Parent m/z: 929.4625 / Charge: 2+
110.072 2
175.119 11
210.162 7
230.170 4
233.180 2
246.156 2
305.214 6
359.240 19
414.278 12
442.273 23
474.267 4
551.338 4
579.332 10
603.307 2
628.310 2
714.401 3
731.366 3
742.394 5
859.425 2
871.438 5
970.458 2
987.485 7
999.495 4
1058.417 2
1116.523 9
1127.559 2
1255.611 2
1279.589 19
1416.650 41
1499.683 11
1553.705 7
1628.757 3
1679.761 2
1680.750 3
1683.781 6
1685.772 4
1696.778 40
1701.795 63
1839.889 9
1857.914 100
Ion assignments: y1 +R (175.119), y2 +A (246.156), y3 +L (359.240), y4 +D (474.267), y5 +E (603.307), y6 +Q (731.366), y7 +Q (859.425), y8 +Q (987.485), y9 +E (1116.523), y10 +Y (1279.589), y11 +H (1416.650), b1 +(+304.21)-H (442.273), b2 +H (579.332), b3 +Y (742.394), b4 +E (871.438), b5 +Q (999.495), b6 +Q (1127.559), b7 +Q (1255.611), b7++ (628.310), b9 +ED (1499.683), y8-NH3 (970.458), a1 (414.278), a2 (551.338), a3 (714.401), prec (1857.914), imm. H (110.072), whole tag (305.214)
First choice: (+304.21)-HHYEQQQEDLAR (near certain, 99%)
Modified residues: a TMTpro tag on the N-terminus
Molecular formula: C73[13C]7H121N23[15N]2O26
Theoretical neutral mass: 1856.9090 Da
Precursor error: +0.8 ppm
Share of listed intensity explained: 67%
Observed mass: 1856.910 Da
Residues the ladder does not order: none

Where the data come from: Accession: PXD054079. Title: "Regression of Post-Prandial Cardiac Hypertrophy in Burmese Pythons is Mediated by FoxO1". Organism(s): Python bivittatus. For digestion, trypsin was used. The mass spectrometer was Q Exactive HF-X. Note that fragments of known charge are reported as if singly charged.